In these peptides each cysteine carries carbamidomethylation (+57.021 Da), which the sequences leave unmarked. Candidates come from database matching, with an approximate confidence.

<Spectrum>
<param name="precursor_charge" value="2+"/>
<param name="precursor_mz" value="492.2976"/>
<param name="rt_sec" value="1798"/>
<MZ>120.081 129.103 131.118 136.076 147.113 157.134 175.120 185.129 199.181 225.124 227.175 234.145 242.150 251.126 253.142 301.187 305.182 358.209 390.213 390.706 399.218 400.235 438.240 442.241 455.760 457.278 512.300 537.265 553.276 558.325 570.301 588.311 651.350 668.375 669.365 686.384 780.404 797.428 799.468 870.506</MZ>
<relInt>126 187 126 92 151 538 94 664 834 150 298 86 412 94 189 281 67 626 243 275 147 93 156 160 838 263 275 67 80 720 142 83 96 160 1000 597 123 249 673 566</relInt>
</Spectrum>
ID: IAIQTVGPGK 0.99
Modifications: none | Formula: C44H78N12O13 | Intensity explained: 49% | Bond coverage: 8 of 9 | Source protein: Histone-lysine N-methyltransferase SETDB1 (SETDB1, Q15047) | Organism: Homo sapiens
Annotated peaks:
y1-H2O 129.10
y1 147.11
a2 157.13
b2 185.13
int IQ 242.15
y3 301.19
y4 358.21
y8(2+) 400.24
y5 457.28
y6 558.33
y7-H2O 668.38
y7 686.38
y8 799.47
y9 870.51

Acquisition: Biological source: Homo sapiens. Peptides were fragmented with HCD.